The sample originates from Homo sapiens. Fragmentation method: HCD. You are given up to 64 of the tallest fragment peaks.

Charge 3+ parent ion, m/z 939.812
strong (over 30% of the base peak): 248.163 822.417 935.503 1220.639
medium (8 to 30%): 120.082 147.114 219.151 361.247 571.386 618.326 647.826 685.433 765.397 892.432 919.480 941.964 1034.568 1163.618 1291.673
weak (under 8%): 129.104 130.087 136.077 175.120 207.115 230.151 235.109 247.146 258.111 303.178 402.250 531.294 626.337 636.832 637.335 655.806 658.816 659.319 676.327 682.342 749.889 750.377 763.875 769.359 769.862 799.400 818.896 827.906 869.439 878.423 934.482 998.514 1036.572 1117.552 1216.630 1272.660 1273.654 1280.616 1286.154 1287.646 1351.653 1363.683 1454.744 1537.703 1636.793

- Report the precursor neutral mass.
  That works out to 2816.414 Da: (m/z − 1.00728) × 3.

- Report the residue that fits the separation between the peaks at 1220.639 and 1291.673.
  The residue matching the gap of 71.034 is alanine (A), residue mass 71.037.

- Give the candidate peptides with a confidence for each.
  EFIPKGRFVC(+57.02)EYAGEVLGFSEVQR (99%)

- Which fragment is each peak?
  822.417 is y7 | 935.503 is y8 | 1220.639 is y11 | 1291.673 is y12 | 1034.568 is y9 | 765.397 is y6 | 120.082 is immonium F | 618.326 is y5 | 219.151 is internal FV-CO | 892.432 is b15++ | 941.964 is b16++ | 1163.618 is y10 | 175.120 is y1 | 1273.654 is y12-H2O | 531.294 is y4 | 402.250 is y3 | 818.896 is b14-H2O++ | 136.077 is immonium Y | 247.146 is internal FV | 637.335 is y12-H2O++ | 1454.744 is y13 | 827.906 is b14++ | 799.400 is b13++ | 1216.630 is b10-H2O | 1363.683 is b11 | 998.514 is b17++ | 258.111 is internal AGE | 682.342 is b11++ | 763.875 is b12++ | 303.178 is y2 | 1636.793 is b14-H2O | 207.115 is internal YA-CO | 235.109 is internal YA

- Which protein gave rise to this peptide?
  Histone-lysine N-methyltransferase SETMAR (SETMAR, Q53H47), residues 157 to 180.

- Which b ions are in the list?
  b11, b12, b13, b14, b15, b16 and b17.